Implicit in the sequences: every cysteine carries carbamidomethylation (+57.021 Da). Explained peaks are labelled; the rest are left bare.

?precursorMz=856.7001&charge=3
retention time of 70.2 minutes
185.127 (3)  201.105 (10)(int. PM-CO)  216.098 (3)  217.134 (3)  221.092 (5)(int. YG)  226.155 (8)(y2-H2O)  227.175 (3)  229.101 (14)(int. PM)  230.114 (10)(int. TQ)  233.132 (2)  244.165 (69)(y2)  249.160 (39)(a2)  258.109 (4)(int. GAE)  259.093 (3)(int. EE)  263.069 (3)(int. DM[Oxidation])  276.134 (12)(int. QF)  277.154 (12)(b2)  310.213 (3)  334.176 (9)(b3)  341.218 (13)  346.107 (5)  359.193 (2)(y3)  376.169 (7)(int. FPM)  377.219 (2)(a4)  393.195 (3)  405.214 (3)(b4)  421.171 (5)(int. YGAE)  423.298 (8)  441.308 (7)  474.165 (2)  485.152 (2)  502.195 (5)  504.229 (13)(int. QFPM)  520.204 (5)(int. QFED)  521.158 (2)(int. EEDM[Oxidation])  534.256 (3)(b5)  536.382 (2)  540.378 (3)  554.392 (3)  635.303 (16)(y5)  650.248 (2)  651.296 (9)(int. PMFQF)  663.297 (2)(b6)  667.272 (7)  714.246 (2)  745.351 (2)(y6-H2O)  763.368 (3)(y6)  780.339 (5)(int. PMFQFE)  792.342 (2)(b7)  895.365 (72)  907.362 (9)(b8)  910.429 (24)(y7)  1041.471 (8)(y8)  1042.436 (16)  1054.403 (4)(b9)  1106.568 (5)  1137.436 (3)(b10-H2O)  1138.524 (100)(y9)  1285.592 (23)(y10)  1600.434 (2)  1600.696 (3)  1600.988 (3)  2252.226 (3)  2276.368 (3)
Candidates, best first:
  IYGAEEEDM[Oxidation]TQFPMFQFEDPK	0.99
Mods: oxidation on M9
Chemical formula: C115H162N24O39S2
Monoisotopic mass: 2567.0872 Da
Explained intensity: 71%
Backbone bonds with an ion: 16 of 20
Protein match: ATP synthase-coupling factor 6, mitochondrial (A0A3Q0KUT8)
Location: 80-100
Taxon: Schistosoma mansoni
Order taken from the database: I1-Y2, T10-Q11, F17-E18, P20-K21

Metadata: Species of origin: Schistosoma mansoni. Conditions of this sample: material: esophageal fragment; time: adult, 45 days after mouse infection. The digestion used trypsin.